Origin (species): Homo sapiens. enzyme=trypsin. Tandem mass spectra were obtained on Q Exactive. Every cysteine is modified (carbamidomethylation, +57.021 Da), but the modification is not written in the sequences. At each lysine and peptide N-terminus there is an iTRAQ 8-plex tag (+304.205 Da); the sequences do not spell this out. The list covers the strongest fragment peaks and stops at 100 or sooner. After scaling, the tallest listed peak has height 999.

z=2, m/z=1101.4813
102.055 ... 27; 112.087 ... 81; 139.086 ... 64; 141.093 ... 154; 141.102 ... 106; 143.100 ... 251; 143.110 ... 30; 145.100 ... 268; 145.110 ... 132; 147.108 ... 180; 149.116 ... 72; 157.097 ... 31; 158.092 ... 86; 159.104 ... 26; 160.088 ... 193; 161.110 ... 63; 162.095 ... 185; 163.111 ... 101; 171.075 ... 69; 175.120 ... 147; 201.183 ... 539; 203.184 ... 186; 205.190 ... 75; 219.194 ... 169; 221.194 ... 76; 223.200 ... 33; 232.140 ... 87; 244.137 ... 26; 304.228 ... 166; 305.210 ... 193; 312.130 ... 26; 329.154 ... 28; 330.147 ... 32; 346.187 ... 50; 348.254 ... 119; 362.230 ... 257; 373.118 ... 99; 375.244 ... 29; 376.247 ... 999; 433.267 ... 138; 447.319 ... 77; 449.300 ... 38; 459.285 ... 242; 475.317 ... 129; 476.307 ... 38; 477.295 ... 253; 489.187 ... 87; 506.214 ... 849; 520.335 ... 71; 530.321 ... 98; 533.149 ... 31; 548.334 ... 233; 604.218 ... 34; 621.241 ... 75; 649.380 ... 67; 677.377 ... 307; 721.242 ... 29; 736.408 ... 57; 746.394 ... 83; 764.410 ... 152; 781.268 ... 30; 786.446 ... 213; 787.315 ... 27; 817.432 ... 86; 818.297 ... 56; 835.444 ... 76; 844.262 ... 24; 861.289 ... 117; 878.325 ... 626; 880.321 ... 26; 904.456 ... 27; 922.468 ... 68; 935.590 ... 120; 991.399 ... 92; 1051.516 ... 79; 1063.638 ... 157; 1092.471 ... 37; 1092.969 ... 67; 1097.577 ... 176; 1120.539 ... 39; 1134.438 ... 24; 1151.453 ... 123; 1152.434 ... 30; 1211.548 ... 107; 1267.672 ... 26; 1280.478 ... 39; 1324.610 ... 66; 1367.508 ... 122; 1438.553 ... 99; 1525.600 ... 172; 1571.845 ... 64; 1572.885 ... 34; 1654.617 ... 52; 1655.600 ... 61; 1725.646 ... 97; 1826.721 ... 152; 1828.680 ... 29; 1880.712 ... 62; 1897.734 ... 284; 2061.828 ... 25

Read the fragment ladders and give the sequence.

With m/z 1101.4813 and charge 2+, the precursor has a neutral mass of 2200.948 Da.

From the C-terminus, the y series, with water plus one proton (19.018) as its origin:
y1 175.120: +156.102 = R
y2 232.140: +57.020 = G
y3 346.187: +114.047 = N
y4 506.214: +160.027 = C(+57.02)
y5 621.241: +115.027 = D
y6 781.268: +160.027 = C(+57.02)
y7 878.325: +97.057 = P
y8 991.399: +113.074 = L/I
y10 1280.478: +289.079 = perhaps C(+57.02) + E (order unknown)
y11 1367.508: +87.030 = S
y12 1438.553: +71.045 = A
y13 1525.600: +87.047 = S
y? 1826.721: +301.121 = perhaps D + W (order unknown)
From the end of the y ladder to the whole peptide (MH+): 375.23 = A with the terminal +304.21

The b ions, taken from the N-terminus, build up from a proton (1.007):
b1 376.247: +375.240 = A with the terminal +304.21
b2 477.295: +101.048 = T
b3 548.334: +71.039 = A
b4 677.377: +129.043 = E
b5 764.410: +87.033 = S
b6 835.444: +71.034 = A
b7 922.468: +87.024 = S
b8 1051.516: +129.048 = E
b9 1211.548: +160.032 = C(+57.02)

Match: ATAESASECLPCDCNGR, calculated mass 2200.945 Da. The steps do not tell L from I, so the letters chosen there are not shown by the ladders.

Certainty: almost certain
Interpreted peaks: E immonium (102.055), R-NH3 immonium (112.087), y1-NH3 (158.092), y1 (175.120), y2 (232.140), cleaved tag (305.210), y3-NH3 (329.154), y3 (346.187), a1 (348.254), PCD internal (373.118), b1 (376.247), a2 (449.300), b2-H2O (459.285), b2 (477.295), y4-NH3 (489.187), y4 (506.214), a3 (520.335), b3-H2O (530.321), PCDC internal (533.149), b3 (548.334), y5-NH3 (604.218), y5 (621.241), a4 (649.380), b4 (677.377), a5 (736.408), b5-H2O (746.394), b5 (764.410), y6 (781.268), b6-H2O (817.432), b6 (835.444), y7-NH3 (861.289), y7 (878.325), b7-H2O (904.456), b7 (922.468), y8 (991.399), b8 (1051.516), prec-H2O^2 (1092.471), prec-NH3^2 (1092.969), y9 (1151.453), b9 (1211.548), y10 (1280.478), b10 (1324.610), y11 (1367.508), y12 (1438.553), y13 (1525.600), y14 (1654.617), y15 (1725.646), y16 (1826.721)